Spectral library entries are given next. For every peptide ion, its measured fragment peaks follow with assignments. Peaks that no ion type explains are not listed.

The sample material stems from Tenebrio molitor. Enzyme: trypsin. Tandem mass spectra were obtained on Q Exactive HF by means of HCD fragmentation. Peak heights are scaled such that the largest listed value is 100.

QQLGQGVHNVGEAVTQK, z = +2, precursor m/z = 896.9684
110.072 = 6% = immonium H
129.103 = 31% = y1-H2O+
130.086 = 6% = y1-NH3+
147.113 = 21% = y1+
230.114 = 15% = int(TQ)
239.114 = 11% = b2-H2O+
240.097 = 13% = b2-NH3+
257.125 = 21% = b2+
257.158 = 9% = y2-H2O+
258.144 = 16% = y2-NH3+
275.171 = 11% = y2+
351.176 = 5% = int(VHN)
353.184 = 10% = b3-NH3+
359.191 = 6% = y3-NH3+
370.212 = 5% = b3+
376.219 = 49% = y3+
410.202 = 5% = b4-NH3+
475.286 = 10% = y4+
522.771 = 6% = b10-NH3++
538.261 = 6% = b5-NH3+
546.322 = 15% = y5+
595.284 = 15% = b6-NH3+
615.299 = 11% = b12-H2O++
650.824 = 11% = b13-H2O++
659.820 = 5% = b13++
700.859 = 6% = b14-NH3++
712.379 = 5% = y14++
732.388 = 23% = y7+
768.906 = 15% = y15++
824.425 = 6% = y16-NH3++
831.427 = 19% = b8-NH3+
887.963 = 40% = p-H2O++
888.460 = 100% = p-NH3++
945.491 = 28% = y9+
1044.514 = 16% = b10-NH3+
1082.558 = 32% = y10+
1181.620 = 6% = y11+
1230.585 = 12% = b12-NH3+
1238.628 = 15% = y12+
1301.619 = 19% = b13-NH3+
1349.674 = 8% = y13-NH3+
1400.693 = 12% = b14-NH3+
1423.720 = 14% = y14+
1536.786 = 7% = y15+
Probability: 99%

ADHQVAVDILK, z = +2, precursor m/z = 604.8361
110.072 = 52% = immonium H
129.103 = 100% = y1-H2O+
130.087 = 48% = y1-NH3+
147.113 = 82% = y1+
159.077 = 25% = a2+
187.072 = 8% = b2+
260.197 = 31% = y2+
286.140 = 7% = int(AVD)
306.118 = 13% = b3-H2O+
324.130 = 28% = b3+
373.281 = 12% = y3+
399.223 = 10% = int(AVDI)
452.190 = 22% = b4+
488.313 = 10% = y4+
511.804 = 13% = y9++
551.260 = 18% = b5+
622.294 = 13% = b6+
658.419 = 17% = y6+
721.356 = 12% = b7+
757.489 = 23% = y7+
836.389 = 29% = b8+
885.548 = 10% = y8+
Probability: 99%

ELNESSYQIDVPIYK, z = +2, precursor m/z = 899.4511
129.103 = 26% = y1-H2O+
130.087 = 5% = y1-NH3+
136.076 = 22% = immonium Y
147.113 = 11% = y1+
183.149 = 6% = int(PI-CO)
197.128 = 12% = int(VP)
200.139 = 5% = int(LN-CO)
211.144 = 9% = int(PI)
215.139 = 18% = a2+
216.098 = 6% = int(NE-CO)
225.123 = 9% = b2-H2O+
226.082 = 9% = int(NE-H2O)
228.134 = 7% = int(LN)
242.151 = 4% = int(QI)
243.133 = 7% = b2+
244.093 = 21% = int(NE)
292.129 = 5% = int(YQ)
292.166 = 4% = y2-H2O+
310.176 = 31% = y2+
313.115 = 7% = int(NES-H2O)
331.125 = 7% = int(NES)
339.166 = 23% = b3-H2O+
340.147 = 9% = b3-NH3+
357.177 = 10% = b3+
374.207 = 7% = int(PIY)
379.161 = 2% = int(SYQ)
423.259 = 3% = y3+
466.194 = 3% = int(SSYQ)
468.209 = 12% = b4-H2O+
486.219 = 5% = b4+
520.314 = 100% = y4+
555.237 = 4% = b5-H2O+
619.386 = 16% = y5+
734.411 = 13% = y6+
847.504 = 12% = y7+
958.520 = 6% = y8-NH3+
975.554 = 8% = y8+
1138.612 = 9% = y9+
1225.650 = 10% = y10+
1312.682 = 12% = y11+
1441.711 = 2% = y12+
Probability: 99%

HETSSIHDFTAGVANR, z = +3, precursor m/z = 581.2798
110.072 = 100% = immonium H
120.081 = 30% = immonium F
143.118 = 18% = int(VA-CO)
158.092 = 3% = y1-NH3+
171.113 = 7% = int(VA)
175.119 = 19% = y1+
225.098 = 3% = int(HD-CO)
239.113 = 9% = a2+
249.098 = 9% = b2-H2O+
253.093 = 12% = int(HD)
267.109 = 19% = b2+
360.197 = 4% = y3+
396.685 = 10% = b7++
445.193 = 4% = b8-H2O++
454.198 = 37% = b8++
516.294 = 17% = y5+
524.209 = 6% = b5-H2O+
527.732 = 4% = b9++
542.221 = 5% = b5+
544.268 = 12% = y10++
569.250 = 7% = b10-H2O++
575.274 = 3% = p-H2O+++
587.327 = 21% = y6+
637.294 = 17% = b6-H2O+
655.302 = 13% = b6+
688.374 = 32% = y7+
738.363 = 4% = y14++
835.444 = 26% = y8+
932.465 = 4% = y9-H2O+
950.469 = 51% = y9+
1087.529 = 8% = y10+
Probability: 99%